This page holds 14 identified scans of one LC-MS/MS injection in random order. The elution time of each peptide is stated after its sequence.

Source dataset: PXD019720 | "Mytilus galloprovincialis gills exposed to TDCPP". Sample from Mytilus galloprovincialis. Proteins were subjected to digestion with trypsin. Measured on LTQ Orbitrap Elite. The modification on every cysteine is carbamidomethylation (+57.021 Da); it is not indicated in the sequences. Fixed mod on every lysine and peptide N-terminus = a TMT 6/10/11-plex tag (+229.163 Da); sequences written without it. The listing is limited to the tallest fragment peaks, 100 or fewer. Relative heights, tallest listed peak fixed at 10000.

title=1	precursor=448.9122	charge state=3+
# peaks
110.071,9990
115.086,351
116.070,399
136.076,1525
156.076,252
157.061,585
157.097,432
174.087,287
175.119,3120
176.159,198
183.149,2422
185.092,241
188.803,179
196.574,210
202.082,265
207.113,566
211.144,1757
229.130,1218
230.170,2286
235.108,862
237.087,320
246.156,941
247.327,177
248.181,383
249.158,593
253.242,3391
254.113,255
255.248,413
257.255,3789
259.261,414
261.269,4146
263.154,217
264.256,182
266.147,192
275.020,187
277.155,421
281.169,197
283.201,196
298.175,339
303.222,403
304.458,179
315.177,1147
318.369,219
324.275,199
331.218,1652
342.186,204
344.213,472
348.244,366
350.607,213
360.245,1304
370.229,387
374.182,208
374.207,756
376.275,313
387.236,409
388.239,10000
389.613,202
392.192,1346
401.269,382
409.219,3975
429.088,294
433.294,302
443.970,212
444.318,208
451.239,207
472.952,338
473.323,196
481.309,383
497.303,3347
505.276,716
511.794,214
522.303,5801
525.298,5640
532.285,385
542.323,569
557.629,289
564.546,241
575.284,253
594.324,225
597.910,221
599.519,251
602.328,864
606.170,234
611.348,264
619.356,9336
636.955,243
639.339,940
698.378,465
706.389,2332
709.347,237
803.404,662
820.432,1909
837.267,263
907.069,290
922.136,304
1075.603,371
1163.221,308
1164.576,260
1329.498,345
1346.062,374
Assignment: TGHNSPLYAR
Match confidence: confident
Ions assigned: [(110.071, "imm H"), (136.076, "imm Y"), (157.097, "internal SP-CO"), (174.087, "internal NS-CO"), (175.119, "y1"), (183.149, "internal PL-CO"), (185.092, "internal SP"), (202.082, "internal NS"), (207.113, "internal YA-CO"), (211.144, "internal PL"), (229.130, "y2-NH3"), (230.170, "cleaved tag"), (235.108, "internal YA"), (246.156, "y2"), (249.158, "internal LY-CO"), (263.154, "b3++"), (277.155, "internal LY"), (298.175, "internal SPL"), (303.222, "a1"), (331.218, "b1"), (360.245, "a2"), (370.229, "b2-H2O"), (374.207, "internal PLY"), (388.239, "b2"), (392.192, "y3-NH3"), (409.219, "y3"), (497.303, "a3"), (505.276, "y4-NH3"), (522.303, "y4"), (525.298, "b3"), (602.328, "y5-NH3"), (611.348, "a4"), (619.356, "y5"), (639.339, "b4"), (706.389, "y6"), (709.347, "b5-NH3"), (803.404, "y7-NH3"), (820.432, "y7")]
Recorded at 35.4 min

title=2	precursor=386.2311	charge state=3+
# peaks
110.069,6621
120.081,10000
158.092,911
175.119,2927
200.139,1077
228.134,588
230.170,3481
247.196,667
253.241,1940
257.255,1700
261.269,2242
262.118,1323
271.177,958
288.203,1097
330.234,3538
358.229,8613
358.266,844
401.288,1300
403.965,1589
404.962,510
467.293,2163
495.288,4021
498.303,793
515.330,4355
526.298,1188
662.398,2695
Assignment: QHFNLLR
Match confidence: confident
Ions assigned: [(110.069, "imm H"), (120.081, "imm F"), (158.092, "y1-NH3"), (175.119, "y1"), (200.139, "internal NL-CO"), (228.134, "internal NL"), (230.170, "cleaved tag"), (262.118, "internal FN"), (271.177, "y2-NH3"), (288.203, "y2"), (330.234, "a1"), (358.229, "b1"), (401.288, "y3"), (467.293, "a2"), (495.288, "b2"), (498.303, "y4-NH3"), (515.330, "y4"), (662.398, "y5")]
Recorded at 69.5 min

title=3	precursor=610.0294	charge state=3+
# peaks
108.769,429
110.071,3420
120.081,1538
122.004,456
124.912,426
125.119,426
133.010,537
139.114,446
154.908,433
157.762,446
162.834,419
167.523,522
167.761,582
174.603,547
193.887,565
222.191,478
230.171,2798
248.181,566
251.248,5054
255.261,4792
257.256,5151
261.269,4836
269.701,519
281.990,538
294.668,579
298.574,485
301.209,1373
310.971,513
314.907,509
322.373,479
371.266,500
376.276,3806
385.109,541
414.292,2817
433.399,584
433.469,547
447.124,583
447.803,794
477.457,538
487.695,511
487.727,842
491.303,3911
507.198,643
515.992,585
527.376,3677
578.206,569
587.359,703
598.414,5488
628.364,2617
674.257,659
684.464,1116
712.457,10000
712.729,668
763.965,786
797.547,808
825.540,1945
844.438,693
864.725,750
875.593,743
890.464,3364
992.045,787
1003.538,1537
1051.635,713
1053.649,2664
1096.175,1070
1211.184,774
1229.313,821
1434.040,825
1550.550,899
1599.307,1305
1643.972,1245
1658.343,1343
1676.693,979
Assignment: AILANLIDFHDK
Match confidence: confident
Ions assigned: [(110.071, "imm H"), (120.081, "imm F"), (230.171, "cleaved tag"), (301.209, "b1"), (376.276, "y1"), (414.292, "b2"), (491.303, "y2"), (527.376, "b3"), (598.414, "b4"), (628.364, "y3"), (684.464, "a5"), (712.457, "b5"), (797.547, "a6"), (825.540, "b6"), (890.464, "y5"), (1003.538, "y6"), (1053.649, "b8")]
Recorded at 167.0 min

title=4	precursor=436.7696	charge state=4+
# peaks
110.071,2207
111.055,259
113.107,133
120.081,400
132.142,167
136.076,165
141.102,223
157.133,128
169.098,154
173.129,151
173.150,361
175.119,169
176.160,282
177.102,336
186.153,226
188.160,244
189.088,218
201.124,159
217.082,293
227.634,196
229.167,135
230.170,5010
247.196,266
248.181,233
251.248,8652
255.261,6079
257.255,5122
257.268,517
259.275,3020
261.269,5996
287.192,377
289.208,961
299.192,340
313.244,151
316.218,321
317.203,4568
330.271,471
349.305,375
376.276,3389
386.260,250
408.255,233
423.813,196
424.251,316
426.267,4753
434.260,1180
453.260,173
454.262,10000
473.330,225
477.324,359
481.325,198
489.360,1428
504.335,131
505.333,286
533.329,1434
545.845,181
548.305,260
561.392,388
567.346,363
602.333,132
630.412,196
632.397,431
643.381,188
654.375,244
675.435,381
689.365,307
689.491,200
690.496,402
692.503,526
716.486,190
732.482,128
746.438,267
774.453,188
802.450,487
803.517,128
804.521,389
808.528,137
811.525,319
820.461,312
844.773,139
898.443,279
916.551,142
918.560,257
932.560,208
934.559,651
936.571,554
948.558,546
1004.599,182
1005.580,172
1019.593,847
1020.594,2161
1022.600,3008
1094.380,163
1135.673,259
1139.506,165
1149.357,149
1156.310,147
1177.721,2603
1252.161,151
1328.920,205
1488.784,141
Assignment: SHISEDKLK
Match confidence: confident
Ions assigned: [(110.071, "imm H"), (227.634, "b2++"), (230.170, "cleaved tag"), (289.208, "a1"), (317.203, "b1"), (376.276, "y1"), (423.813, "y3++"), (426.267, "a2"), (454.262, "b2"), (481.325, "y4++"), (489.360, "y2"), (545.845, "y5++"), (567.346, "b3"), (602.333, "internal EDK"), (654.375, "b4"), (689.365, "internal SEDK"), (898.443, "b6"), (1177.721, "y6")]
Recorded at 58.1 min

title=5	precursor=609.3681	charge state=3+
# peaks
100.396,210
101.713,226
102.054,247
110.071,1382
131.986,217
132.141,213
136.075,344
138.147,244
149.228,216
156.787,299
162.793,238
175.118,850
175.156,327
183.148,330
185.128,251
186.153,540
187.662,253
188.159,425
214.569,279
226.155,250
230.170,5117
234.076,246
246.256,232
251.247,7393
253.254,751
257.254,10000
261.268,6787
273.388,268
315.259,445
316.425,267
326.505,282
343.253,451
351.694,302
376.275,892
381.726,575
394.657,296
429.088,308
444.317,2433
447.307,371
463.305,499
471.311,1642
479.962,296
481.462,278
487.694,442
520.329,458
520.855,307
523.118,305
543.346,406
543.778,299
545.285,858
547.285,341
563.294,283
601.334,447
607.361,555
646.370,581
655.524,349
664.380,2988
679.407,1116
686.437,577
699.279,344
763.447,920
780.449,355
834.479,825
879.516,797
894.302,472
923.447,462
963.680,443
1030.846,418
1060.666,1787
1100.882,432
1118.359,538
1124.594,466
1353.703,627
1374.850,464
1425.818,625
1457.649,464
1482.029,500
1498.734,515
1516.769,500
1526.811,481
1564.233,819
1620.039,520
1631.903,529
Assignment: IQHATVLAVGSGSK
Match confidence: confident
Ions assigned: [(110.071, "imm H"), (230.170, "cleaved tag"), (315.259, "a1"), (343.253, "b1"), (376.275, "y1"), (381.726, "b5-H2O++"), (463.305, "y2"), (471.311, "b2"), (520.329, "y3"), (607.361, "y4"), (646.370, "y5-H2O"), (664.380, "y5"), (679.407, "b4"), (763.447, "y6"), (780.449, "b5"), (834.479, "y7"), (879.516, "b6")]
Recorded at 88.1 min

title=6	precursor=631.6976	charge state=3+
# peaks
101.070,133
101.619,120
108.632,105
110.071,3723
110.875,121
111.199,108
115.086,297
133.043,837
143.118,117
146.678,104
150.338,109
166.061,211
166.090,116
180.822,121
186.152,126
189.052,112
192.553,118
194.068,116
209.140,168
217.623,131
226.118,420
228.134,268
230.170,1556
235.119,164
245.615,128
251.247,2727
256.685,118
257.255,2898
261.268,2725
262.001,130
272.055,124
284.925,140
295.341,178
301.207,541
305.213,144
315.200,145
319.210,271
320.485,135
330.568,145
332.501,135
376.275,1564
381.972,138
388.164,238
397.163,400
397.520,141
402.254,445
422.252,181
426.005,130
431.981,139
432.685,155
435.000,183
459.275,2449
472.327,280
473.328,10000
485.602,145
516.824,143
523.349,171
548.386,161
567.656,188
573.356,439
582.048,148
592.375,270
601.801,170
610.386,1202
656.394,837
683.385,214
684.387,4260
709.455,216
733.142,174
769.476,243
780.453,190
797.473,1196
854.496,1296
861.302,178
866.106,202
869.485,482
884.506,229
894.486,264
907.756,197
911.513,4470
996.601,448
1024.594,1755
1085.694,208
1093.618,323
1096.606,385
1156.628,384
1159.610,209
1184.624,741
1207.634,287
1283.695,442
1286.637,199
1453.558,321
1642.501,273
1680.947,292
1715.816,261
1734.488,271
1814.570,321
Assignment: ATGPQLGGICVHPK
Match confidence: confident
Ions assigned: [(101.070, "imm Q"), (110.071, "imm H"), (133.043, "imm C(cam)"), (226.118, "internal PQ"), (228.134, "internal LGG"), (230.170, "cleaved tag"), (235.119, "internal HP"), (301.207, "b1"), (376.275, "y1"), (388.164, "internal GGIC"), (397.163, "internal CVH"), (402.254, "b2"), (459.275, "b3"), (473.328, "y2"), (592.375, "y3-H2O"), (610.386, "y3"), (656.394, "a5"), (684.387, "b5"), (709.455, "y4"), (769.476, "a6"), (797.473, "b6"), (854.496, "b7"), (869.485, "y5"), (894.486, "b8-NH3"), (911.513, "b8"), (996.601, "a9"), (1024.594, "b9"), (1096.606, "y8"), (1156.628, "a10"), (1184.624, "b10"), (1283.695, "b11")]
Recorded at 95.1 min

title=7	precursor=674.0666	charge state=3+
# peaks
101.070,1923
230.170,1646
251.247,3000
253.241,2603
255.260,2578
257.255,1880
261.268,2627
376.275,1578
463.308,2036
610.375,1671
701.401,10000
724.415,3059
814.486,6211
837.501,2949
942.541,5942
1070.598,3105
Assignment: LQTELQQIINFSK
Match confidence: confident
Ions assigned: [(101.070, "imm Q"), (230.170, "cleaved tag"), (376.275, "y1"), (463.308, "y2"), (610.375, "y3"), (701.401, "b4"), (724.415, "y4"), (814.486, "b5"), (837.501, "y5"), (942.541, "b6"), (1070.598, "b7")]
Recorded at 199.8 min

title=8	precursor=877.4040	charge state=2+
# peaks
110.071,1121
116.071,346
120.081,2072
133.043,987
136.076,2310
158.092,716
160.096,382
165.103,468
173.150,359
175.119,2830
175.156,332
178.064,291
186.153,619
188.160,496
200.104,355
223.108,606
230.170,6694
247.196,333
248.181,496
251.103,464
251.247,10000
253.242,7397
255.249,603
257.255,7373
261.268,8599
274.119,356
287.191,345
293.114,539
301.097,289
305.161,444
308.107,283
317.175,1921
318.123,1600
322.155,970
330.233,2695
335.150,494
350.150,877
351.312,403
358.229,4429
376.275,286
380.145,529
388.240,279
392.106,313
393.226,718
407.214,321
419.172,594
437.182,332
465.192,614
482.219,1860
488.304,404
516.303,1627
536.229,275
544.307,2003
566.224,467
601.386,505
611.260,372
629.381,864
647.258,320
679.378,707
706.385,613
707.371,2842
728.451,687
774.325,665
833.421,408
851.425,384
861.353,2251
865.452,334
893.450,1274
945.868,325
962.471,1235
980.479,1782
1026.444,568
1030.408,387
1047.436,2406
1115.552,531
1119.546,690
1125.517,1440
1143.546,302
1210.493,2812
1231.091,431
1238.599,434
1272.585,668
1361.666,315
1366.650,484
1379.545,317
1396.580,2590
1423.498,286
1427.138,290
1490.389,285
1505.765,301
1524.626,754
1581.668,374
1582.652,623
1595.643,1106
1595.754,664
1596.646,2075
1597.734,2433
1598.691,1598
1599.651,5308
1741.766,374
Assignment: QWYWSYEFCR
Match confidence: confident
Ions assigned: [(120.081, "imm F"), (133.043, "imm C(cam)"), (136.076, "imm Y"), (158.092, "y1-NH3"), (175.119, "y1"), (230.170, "cleaved tag"), (318.123, "y2-NH3"), (330.233, "a1"), (335.150, "y2"), (358.229, "b1"), (380.145, "internal SYE"), (419.172, "internal YWS-H2O"), (437.182, "internal YWS"), (465.192, "y3-NH3"), (482.219, "y3"), (536.229, "internal WYW"), (544.307, "b2"), (566.224, "internal WSYE"), (611.260, "y4"), (679.378, "a3"), (707.371, "b3"), (774.325, "y5"), (861.353, "y6"), (865.452, "a4"), (893.450, "b4"), (962.471, "b5-H2O"), (980.479, "b5"), (1030.408, "y7-NH3"), (1047.436, "y7"), (1115.552, "a6"), (1143.546, "b6"), (1210.493, "y8"), (1272.585, "b7"), (1379.545, "y9-NH3"), (1396.580, "y9")]
Recorded at 164.7 min

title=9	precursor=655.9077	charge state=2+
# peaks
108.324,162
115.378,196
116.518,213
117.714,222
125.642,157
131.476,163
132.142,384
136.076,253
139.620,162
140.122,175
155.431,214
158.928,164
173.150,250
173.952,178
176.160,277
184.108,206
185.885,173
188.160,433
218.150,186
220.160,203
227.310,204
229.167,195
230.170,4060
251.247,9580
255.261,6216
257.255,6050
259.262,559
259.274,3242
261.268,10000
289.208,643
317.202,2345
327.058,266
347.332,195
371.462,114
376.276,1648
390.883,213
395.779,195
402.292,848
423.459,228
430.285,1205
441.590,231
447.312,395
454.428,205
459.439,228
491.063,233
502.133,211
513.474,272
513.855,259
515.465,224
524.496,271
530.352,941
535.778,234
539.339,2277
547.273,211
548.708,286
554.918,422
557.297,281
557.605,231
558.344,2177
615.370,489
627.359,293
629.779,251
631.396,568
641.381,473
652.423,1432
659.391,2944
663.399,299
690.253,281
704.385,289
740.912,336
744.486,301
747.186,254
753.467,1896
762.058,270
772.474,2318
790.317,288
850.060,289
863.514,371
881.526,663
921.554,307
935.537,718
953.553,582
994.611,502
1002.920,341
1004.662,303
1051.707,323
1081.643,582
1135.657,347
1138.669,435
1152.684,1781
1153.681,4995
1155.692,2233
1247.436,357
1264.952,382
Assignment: SLQTLYK
Match confidence: confident
Ions assigned: [(136.076, "imm Y"), (230.170, "cleaved tag"), (289.208, "a1"), (317.202, "b1"), (376.276, "y1"), (402.292, "a2"), (430.285, "b2"), (530.352, "a3"), (539.339, "y2"), (558.344, "b3"), (631.396, "a4"), (641.381, "b4-H2O"), (652.423, "y3"), (659.391, "b4"), (753.467, "y4"), (772.474, "b5"), (863.514, "y5-H2O"), (881.526, "y5"), (935.537, "b6"), (994.611, "y6")]
Recorded at 107.9 min

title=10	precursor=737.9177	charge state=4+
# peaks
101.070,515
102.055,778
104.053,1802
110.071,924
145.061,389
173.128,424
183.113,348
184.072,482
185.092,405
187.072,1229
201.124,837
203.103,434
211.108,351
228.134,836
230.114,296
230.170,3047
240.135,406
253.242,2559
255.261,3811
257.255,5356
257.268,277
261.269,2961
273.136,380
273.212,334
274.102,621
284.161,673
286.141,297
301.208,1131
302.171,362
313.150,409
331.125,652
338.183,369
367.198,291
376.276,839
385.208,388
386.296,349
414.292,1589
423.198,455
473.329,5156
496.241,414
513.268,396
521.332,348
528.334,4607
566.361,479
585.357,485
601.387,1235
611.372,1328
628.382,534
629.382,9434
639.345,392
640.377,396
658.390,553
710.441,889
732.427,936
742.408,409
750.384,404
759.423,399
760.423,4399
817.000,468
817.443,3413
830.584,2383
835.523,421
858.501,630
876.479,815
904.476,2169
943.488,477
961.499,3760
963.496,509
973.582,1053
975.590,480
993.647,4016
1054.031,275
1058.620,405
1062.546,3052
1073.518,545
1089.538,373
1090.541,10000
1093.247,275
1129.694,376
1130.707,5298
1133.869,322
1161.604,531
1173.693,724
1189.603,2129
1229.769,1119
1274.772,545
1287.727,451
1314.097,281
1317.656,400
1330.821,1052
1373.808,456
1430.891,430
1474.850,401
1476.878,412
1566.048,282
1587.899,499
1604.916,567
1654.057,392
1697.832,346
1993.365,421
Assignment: AINTMGSGEVQTTVTVHYKPK
Match confidence: confident
Ions assigned: [(101.070, "imm Q"), (102.055, "imm E"), (104.053, "imm M"), (110.071, "imm H"), (145.061, "internal GS"), (173.128, "internal TV-CO"), (183.113, "internal TV-H2O"), (185.092, "internal TT-H2O"), (187.072, "internal GE"), (201.124, "internal TV"), (203.103, "internal TT"), (228.134, "internal IN"), (230.114, "internal QT"), (230.170, "cleaved tag"), (273.212, "a1"), (274.102, "internal SGE"), (284.161, "internal TTV-H2O"), (286.141, "internal GEV"), (301.208, "b1"), (302.171, "internal TTV"), (331.125, "internal GSGE"), (338.183, "internal TVH"), (376.276, "y1"), (386.296, "a2"), (414.292, "b2"), (473.329, "y2"), (521.332, "internal YK"), (528.334, "b3"), (601.387, "a4"), (611.372, "b4-H2O"), (629.382, "b4"), (658.390, "internal HYK"), (732.427, "a5"), (742.408, "b5-H2O"), (760.423, "b5"), (817.443, "b6"), (830.584, "y3"), (876.479, "a7"), (904.476, "b7"), (943.488, "b8-H2O"), (961.499, "b8"), (993.647, "y4"), (1062.546, "a9"), (1073.518, "b9-NH3"), (1090.541, "b9"), (1130.707, "y5"), (1189.603, "b10"), (1229.769, "y6"), (1317.656, "b11"), (1330.821, "y7")]
Recorded at 105.4 min

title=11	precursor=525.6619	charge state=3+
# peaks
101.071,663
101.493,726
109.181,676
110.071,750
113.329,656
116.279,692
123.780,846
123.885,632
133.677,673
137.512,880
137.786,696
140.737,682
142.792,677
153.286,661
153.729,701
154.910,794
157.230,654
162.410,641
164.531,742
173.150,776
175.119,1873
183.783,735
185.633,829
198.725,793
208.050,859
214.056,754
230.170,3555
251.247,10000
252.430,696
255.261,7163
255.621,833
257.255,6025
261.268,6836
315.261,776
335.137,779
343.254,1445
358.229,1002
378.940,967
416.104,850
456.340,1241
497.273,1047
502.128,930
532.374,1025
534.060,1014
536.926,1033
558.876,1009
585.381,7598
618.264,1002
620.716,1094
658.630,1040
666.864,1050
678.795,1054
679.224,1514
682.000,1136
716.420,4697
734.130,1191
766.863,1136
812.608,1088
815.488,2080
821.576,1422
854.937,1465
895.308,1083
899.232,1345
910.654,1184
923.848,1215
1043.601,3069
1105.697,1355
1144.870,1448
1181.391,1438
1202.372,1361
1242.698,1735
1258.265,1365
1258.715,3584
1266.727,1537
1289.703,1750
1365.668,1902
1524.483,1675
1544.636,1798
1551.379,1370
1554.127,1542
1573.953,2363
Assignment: LLEMVLDKR
Match confidence: confident
Ions assigned: [(175.119, "y1"), (230.170, "cleaved tag"), (315.261, "a1"), (343.254, "b1"), (456.340, "b2"), (532.374, "y2"), (585.381, "b3"), (716.420, "b4"), (815.488, "b5"), (1043.601, "b7")]
Recorded at 159.8 min

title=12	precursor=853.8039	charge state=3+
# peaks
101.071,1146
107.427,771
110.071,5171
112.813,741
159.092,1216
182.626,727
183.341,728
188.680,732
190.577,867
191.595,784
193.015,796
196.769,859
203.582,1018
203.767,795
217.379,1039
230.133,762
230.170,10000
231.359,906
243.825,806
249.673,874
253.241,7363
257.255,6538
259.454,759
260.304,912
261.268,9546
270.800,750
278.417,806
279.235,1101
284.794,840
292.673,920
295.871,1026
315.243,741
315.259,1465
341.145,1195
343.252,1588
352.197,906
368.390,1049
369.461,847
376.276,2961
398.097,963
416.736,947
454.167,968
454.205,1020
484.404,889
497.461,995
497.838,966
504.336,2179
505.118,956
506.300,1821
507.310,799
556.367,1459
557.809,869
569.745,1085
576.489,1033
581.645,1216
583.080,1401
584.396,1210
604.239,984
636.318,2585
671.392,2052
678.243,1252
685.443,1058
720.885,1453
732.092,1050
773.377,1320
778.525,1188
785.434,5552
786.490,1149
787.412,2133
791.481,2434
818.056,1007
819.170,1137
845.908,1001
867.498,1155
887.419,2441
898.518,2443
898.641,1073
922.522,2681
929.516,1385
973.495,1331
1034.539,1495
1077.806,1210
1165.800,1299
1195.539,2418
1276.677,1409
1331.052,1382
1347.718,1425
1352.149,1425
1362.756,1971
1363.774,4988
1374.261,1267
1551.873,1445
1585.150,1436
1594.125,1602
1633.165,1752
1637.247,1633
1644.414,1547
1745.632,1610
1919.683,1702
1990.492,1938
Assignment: INVDNIQQLNQQMSSLQK
Match confidence: confident
Ions assigned: [(101.071, "imm Q"), (230.170, "cleaved tag"), (315.259, "a1"), (343.252, "b1"), (376.276, "y1"), (504.336, "y2"), (556.367, "b3"), (671.392, "b4"), (785.434, "b5"), (791.481, "y5"), (898.518, "b6"), (922.522, "y6")]
Recorded at 165.9 min

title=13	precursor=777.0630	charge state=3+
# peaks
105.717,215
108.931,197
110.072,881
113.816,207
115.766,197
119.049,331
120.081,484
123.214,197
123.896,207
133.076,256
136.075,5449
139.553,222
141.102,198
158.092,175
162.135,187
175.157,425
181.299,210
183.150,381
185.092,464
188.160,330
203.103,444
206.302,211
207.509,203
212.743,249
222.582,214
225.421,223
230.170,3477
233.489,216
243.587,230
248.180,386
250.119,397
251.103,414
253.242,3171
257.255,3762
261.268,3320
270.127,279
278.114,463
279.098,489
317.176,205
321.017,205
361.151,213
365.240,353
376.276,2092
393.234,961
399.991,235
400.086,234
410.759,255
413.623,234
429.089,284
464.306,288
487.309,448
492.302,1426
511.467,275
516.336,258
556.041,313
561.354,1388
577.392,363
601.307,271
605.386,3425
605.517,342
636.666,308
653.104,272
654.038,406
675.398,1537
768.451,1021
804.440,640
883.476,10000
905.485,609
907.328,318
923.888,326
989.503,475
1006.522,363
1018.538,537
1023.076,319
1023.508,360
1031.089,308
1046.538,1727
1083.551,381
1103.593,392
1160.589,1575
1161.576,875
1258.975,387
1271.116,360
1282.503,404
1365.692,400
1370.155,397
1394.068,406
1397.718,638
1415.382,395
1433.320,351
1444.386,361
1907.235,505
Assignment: YVLYDYNYTTENGQK
Match confidence: confident
Ions assigned: [(136.075, "imm Y"), (185.092, "internal TT-H2O"), (203.103, "internal TT"), (230.170, "cleaved tag"), (250.119, "internal YN-CO"), (251.103, "internal YD-CO"), (278.114, "internal YN"), (279.098, "internal YD"), (365.240, "a1"), (376.276, "y1"), (393.234, "b1"), (464.306, "a2"), (487.309, "y2-NH3"), (492.302, "b2"), (561.354, "y3"), (577.392, "a3"), (605.386, "b3"), (675.398, "y4"), (768.451, "b4"), (804.440, "y5"), (883.476, "b5"), (905.485, "y6"), (989.503, "y7-NH3"), (1018.538, "a6"), (1046.538, "b6"), (1160.589, "b7")]
Recorded at 138.1 min

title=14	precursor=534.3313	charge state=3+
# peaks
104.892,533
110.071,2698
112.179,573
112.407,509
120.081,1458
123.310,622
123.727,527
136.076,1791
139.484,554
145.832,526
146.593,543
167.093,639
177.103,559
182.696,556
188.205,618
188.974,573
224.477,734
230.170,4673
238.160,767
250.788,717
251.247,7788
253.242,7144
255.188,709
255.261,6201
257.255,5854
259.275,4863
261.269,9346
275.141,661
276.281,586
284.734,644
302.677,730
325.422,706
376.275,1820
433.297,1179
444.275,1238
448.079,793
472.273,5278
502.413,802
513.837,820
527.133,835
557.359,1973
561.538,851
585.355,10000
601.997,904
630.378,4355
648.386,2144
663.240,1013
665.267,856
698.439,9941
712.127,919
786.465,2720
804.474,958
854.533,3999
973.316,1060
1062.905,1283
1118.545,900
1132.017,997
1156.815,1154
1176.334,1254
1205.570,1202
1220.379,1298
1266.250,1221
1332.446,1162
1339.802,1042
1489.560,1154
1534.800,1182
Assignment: GNALLVGVGGTGK
Match confidence: confident
Ions assigned: [(230.170, "cleaved tag"), (376.275, "y1"), (433.297, "y2"), (444.275, "a3"), (472.273, "b3"), (557.359, "a4"), (585.355, "b4"), (630.378, "y5-H2O"), (648.386, "y5"), (698.439, "b5"), (786.465, "y7-H2O"), (804.474, "y7"), (854.533, "b7")]
Recorded at 119.0 min